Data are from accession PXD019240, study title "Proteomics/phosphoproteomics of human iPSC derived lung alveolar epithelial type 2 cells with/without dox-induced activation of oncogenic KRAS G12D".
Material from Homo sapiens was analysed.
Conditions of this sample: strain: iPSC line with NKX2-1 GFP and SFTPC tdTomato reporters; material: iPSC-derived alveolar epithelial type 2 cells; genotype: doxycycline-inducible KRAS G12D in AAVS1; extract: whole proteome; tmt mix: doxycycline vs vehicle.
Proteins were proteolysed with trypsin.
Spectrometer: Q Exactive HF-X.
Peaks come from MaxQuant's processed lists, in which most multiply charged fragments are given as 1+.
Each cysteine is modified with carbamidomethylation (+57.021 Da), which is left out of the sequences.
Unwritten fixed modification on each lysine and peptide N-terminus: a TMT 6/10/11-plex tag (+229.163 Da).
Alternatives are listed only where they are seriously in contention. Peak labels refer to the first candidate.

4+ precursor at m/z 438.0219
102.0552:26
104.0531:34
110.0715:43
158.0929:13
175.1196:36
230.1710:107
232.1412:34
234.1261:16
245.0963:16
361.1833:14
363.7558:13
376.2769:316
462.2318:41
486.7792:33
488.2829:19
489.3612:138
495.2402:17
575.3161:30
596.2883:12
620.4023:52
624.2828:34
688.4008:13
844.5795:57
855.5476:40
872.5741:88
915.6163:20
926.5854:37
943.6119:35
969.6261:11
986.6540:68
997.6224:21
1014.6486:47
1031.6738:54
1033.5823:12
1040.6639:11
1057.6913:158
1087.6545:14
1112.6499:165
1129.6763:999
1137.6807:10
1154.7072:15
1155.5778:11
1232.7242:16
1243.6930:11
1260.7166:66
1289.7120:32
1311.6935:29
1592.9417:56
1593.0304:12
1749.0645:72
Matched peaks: 376.2769 y1 | 489.3612 y2 | 620.4023 y3 | 872.5741 b3 | 943.6119 b4 | 1014.6486 b5 | 1129.6763 b6 | 1260.7166 b7 | 363.7558 b2-NH3²⁺ | 855.5476 b3-NH3 | 926.5854 b4-NH3 | 997.6224 b5-NH3 | 1112.6499 b6-NH3 | 1243.6930 b7-NH3 | 844.5795 a3 | 915.6163 a4 | 986.6540 a5 | 1232.7242 a7 | 1749.0645 parent | 102.0552 imm(E) | 104.0531 imm(M) | 230.1710 intact tag
Top hit: RKEAADMLK (confidence 99%)
Mods: only the fixed ones; Formula: C68[13C]12H140N17[15N]3O20S; Monoisotopic mass: 1748.0587 Da; Error: -0.1 ppm; Share of listed intensity explained: 75%; Bonds covered: 6 of 8; Protein match: Dynamin-1-like protein (DNM1L, O00429); Organism: Homo sapiens; Measured neutral mass: 1748.058 Da